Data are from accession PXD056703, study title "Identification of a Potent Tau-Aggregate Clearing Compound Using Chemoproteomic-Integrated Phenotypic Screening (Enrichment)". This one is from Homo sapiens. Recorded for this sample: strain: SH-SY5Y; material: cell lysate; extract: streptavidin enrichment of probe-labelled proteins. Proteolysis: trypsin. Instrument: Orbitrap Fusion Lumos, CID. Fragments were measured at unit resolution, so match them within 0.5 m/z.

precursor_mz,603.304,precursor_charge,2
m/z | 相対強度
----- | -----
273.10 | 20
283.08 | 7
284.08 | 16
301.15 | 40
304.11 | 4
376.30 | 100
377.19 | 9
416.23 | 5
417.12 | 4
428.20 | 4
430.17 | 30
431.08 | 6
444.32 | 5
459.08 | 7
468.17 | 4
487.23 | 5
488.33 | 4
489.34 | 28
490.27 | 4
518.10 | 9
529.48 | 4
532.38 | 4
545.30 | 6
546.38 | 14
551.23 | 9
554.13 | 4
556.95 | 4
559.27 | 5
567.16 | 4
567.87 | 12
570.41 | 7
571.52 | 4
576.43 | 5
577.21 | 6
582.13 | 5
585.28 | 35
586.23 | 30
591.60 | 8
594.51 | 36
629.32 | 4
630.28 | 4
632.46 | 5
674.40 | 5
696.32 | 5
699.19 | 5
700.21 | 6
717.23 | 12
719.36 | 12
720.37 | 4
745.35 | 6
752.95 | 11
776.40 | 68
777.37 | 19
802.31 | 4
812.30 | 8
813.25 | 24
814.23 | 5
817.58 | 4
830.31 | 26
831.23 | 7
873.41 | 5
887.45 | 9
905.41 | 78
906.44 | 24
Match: NWEGDDIK(+229.16), probability 99%
Modifications: a TMT 6/10/11-plex tag on K8
Formula: C50[13C]4H81N12[15N]O18
Cleavages seen: 6 of 7
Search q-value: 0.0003
Organism: Homo sapiens
Order not shown by the fragments: none
Ion assignments: 376.30 y1; 489.34 y2; 719.36 y4; 776.40 y5; 905.41 y6; 546.38 y7(2+); 301.15 b2; 430.17 b3; 487.23 b4; 717.23 b6; 830.31 b7; 887.45 y6-18; 283.08 b2-18; 284.08 b2-17; 699.19 b6-18; 700.21 b6-17; 812.30 b7-18; 813.25 b7-17; 273.10 a2; 802.31 a7; 594.51 p-18(2+); 377.19 y1 13C; 431.08 b3 13C; 490.27 y2 13C; 720.37 y4 13C; 777.37 y5 13C; 814.23 b7-17 13C; 831.23 b7 13C; 906.44 y6 13C